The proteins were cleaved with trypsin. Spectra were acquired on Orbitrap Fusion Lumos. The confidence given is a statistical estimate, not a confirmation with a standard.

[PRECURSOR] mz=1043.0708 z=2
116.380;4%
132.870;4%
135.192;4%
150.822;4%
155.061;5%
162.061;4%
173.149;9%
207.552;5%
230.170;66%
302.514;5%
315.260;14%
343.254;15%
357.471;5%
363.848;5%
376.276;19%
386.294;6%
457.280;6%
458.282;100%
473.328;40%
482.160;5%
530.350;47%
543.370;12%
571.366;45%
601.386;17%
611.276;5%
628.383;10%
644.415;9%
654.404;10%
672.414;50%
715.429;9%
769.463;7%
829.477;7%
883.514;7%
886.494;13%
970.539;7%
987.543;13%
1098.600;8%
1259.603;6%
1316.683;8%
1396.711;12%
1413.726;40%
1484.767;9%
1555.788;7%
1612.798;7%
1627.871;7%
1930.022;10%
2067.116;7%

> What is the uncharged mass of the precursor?
2084.127 Da = 2 × (m/z − 1.00728).

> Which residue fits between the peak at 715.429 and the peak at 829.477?
Gap of 114.048 observed, consistent with residue mass 114.043 for asparagine (N).

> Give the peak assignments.
m/z 376.276: y1
m/z 473.328: y2
m/z 530.350: y3
m/z 601.386: y4
m/z 715.429: y5
m/z 829.477: y6
m/z 886.494: y7
m/z 987.543: y8
m/z 1316.683: y12
m/z 1413.726: y13
m/z 1627.871: y15
m/z 343.254: b1
m/z 458.282: b2
m/z 571.366: b3
m/z 672.414: b4
m/z 769.463: b5
m/z 883.514: b6
m/z 970.539: b7
m/z 1098.600: b9
m/z 1484.767: b13
m/z 1555.788: b14
m/z 1612.798: b15
m/z 1396.711: y13-NH3
m/z 654.404: b4-H2O
m/z 315.260: a1
m/z 543.370: a3
m/z 644.415: a4
m/z 230.170: tag ion

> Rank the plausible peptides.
{"(+229.16)-LDITPNSGATGNNAGPK(+229.16)": 0.99}

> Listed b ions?
b1, b2, b3, b4, b5, b6, b7, b9, b13, b14 and b15.